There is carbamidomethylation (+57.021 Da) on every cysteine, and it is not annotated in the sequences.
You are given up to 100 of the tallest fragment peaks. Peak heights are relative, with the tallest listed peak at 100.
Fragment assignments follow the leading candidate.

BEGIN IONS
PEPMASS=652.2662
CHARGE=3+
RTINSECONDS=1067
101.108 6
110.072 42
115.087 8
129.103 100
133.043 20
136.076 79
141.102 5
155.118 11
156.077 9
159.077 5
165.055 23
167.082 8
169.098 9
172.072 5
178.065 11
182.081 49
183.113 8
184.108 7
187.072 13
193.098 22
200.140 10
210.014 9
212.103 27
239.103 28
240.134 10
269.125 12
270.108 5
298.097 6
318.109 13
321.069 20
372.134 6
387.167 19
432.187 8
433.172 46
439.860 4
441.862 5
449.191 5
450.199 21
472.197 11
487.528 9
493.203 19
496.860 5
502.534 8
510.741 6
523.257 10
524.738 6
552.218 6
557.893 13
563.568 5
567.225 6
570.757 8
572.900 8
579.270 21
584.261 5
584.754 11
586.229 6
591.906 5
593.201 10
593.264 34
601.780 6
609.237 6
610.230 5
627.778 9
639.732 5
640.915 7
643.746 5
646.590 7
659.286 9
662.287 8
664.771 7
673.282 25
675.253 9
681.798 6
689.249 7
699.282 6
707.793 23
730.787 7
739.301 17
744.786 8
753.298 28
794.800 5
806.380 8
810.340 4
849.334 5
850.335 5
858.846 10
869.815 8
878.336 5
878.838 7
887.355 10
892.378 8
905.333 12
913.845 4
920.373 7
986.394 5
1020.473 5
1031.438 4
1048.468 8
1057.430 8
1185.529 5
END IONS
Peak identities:
- imm. Y, 136.076
- y1, 182.081
- y4-NH3, 433.172
- imm. H, 110.072
- b10^2, 593.264
- b12^2, 753.298
- y2, 239.103
- int(PN), 212.103
- b11^2, 673.282
- y4, 450.199
- imm. C(cam), 133.043
- int(CC), 321.069
- y15-NH3^2, 905.333
- int(PNG), 269.125
- b10-NH3^2, 584.754
- b14^2, 858.846
- y5-NH3, 593.201
- b15^2, 887.355
- b2, 200.140
- b2-NH3, 183.113
- b7, 892.378
- y14-NH3^2, 869.815
- y4-H2O, 432.187
- b12-NH3^2, 744.786
- b9, 1048.468
- precursor-NH3^3, 646.590
- int(PN-CO), 184.108
- b11-NH3^2, 664.771
- b15-NH3^2, 878.838
- int(HC), 298.097
- b9^2, 524.738
- a1, 101.108
- int(CPN), 372.134
- b10-H2O^2, 584.261
- b14-NH3^2, 850.335
- b10, 1185.529
- a9, 1020.473
- y5, 610.230
- int(NG), 172.072
- y14^2, 878.336
- b9-NH3, 1031.438
- y15^2, 913.845
Rank 1: KATCCRDGVHCCPNGY
Certainty: 0.99
Alternatives: n/a
Modifications: only the fixed ones
Formula: C76H119N27O26S4
Calculated mass: 1953.7702 Da
Explained intensity: 51%
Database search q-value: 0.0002
Precursor neutral mass: 1953.777 Da
Residues the ladder does not order: T3-D7, G8-V9, P13-N14

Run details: Sample from Macrostomum lignano. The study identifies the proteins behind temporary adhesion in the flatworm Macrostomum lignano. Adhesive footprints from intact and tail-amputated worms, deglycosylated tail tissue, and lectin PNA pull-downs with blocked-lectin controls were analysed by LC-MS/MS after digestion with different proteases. Conditions of this sample: strain: DV1; material: tail tissue; extract: deglycosylated. Digestion enzyme: Lys-N. Precursors were fragmented using HCD; instrument: Q Exactive.